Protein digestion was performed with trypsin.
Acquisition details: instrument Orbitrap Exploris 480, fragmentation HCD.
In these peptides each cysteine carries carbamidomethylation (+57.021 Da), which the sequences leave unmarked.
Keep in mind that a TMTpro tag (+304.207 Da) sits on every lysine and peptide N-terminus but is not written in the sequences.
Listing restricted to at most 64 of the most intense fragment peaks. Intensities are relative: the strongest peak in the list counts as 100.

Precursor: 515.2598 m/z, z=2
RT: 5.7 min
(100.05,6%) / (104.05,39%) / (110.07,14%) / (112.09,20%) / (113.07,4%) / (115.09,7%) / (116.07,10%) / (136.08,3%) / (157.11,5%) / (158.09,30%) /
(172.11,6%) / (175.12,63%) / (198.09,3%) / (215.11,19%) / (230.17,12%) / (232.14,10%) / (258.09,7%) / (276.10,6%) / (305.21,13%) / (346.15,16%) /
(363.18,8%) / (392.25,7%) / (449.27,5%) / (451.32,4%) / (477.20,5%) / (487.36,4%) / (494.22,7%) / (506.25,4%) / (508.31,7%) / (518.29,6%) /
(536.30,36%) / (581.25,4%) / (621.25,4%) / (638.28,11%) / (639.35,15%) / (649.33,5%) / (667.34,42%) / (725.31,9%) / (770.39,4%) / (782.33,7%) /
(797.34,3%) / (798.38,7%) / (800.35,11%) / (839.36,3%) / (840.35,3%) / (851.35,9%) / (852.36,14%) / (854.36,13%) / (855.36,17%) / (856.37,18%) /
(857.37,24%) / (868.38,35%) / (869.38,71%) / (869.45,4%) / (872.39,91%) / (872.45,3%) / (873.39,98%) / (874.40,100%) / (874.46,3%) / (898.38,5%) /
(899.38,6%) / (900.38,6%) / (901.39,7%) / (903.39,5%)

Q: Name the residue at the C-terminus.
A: R (arginine).

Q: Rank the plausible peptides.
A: SGSMMGR
ID confidence: 99%
Competing matches: none

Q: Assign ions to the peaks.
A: immonium M at 104.05, immonium R-NH3 at 112.09, y1-H2O at 157.11, y1-NH3 at 158.09, y1 at 175.12, y2-NH3 at 215.11, y2 at 232.14, int. GSM-H2O at 258.09, int. GSM at 276.10, whole tag at 305.21, y3-NH3 at 346.15, y3 at 363.18, b1 at 392.25, b2 at 449.27, y4-NH3 at 477.20, y4 at 494.22, parent-H2O^2 at 506.25, a3 at 508.31, b3-H2O at 518.29, b3 at 536.30, y5 at 581.25, y6-NH3 at 621.25, y6 at 638.28, a4 at 639.35, b4-H2O at 649.33, b4 at 667.34, a5 at 770.39, b5 at 798.38

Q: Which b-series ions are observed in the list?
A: b1, b2, b3, b4 and b5.